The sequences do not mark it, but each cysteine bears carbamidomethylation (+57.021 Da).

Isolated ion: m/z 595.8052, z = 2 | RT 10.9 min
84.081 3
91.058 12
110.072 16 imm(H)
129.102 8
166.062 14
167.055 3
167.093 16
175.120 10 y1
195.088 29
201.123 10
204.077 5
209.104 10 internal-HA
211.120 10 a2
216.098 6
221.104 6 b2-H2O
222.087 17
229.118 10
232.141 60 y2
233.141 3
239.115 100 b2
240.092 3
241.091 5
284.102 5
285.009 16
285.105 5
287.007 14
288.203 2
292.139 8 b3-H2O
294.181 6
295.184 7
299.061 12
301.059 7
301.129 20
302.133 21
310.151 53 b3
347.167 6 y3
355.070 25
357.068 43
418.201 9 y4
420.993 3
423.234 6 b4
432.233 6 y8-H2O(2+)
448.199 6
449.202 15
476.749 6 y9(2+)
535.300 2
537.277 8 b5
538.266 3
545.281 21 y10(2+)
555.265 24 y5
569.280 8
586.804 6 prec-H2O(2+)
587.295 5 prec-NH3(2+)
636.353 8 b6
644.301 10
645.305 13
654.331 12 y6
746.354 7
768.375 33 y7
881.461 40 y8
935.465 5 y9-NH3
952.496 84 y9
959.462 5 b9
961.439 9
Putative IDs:
1. THALNVHADGR (prob. 0.99)
Mods: none
Chemical formula: C49H79N19O16
Monoisotopic mass: 1189.5952 Da
Intensity explained: 58%
Backbone bonds with an ion: 10 of 10
Precursor neutral mass: 1189.596 Da
Residues whose order the peaks leave open: none

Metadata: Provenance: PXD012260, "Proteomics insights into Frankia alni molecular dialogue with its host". Material from Frankia alni ACN14a was analysed. Conditions of this sample: strain: ACN14a. Protease for the digest: trypsin. Acquired on Q Exactive.